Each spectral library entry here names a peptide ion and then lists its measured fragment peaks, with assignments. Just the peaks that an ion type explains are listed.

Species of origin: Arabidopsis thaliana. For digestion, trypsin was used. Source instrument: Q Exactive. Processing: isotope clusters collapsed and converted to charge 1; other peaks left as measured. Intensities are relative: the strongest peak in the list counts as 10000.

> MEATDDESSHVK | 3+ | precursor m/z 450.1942
(129.102,827) (y1-H2O)
(130.086,977) (y1-NH3)
(147.112,2852) (y1)
(233.095,8873) (a2)
(246.180,1907) (y2)
(261.089,6339) (b2)
(312.128,2561) (internal SSH)
(324.164,1003) (internal SHV)
(334.669,1353) (y6-H2O^2+)
(360.103,966) (internal DDE)
(458.704,1762) (y8^2+)
(470.269,2376) (y4)
(509.226,4357) (y9^2+)
(557.302,9365) (y5)
(600.258,1207) (y11-H2O^2+)
(668.335,2044) (y6-H2O)
(686.345,2538) (y6)
(801.369,7397) (y7)
(916.396,10000) (y8)
(1017.450,1665) (y9)
Confidence: firm, 99%

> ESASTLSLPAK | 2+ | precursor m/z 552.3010
(147.113,3401) (y1)
(315.201,9087) (y3)
(515.317,4009) (y5)
(628.399,10000) (y6)
(887.520,3018) (y9)
Confidence: firm, 99%

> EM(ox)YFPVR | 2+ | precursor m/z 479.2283
(120.080,185) (Imm-F)
(136.075,2063) (Imm-Y)
(175.118,1689) (y1)
(213.086,547) (b2-CH4SO)
(257.160,156) (y2-NH3)
(259.073,4080) (b2-H2O)
(274.185,202) (y2)
(277.084,355) (b2)
(354.212,577) (y3-NH3)
(371.238,10000) (y3)
(422.136,1510) (b3-H2O)
(518.306,3582) (y4)
(681.368,9067) (y5)
Confidence: firm, 99%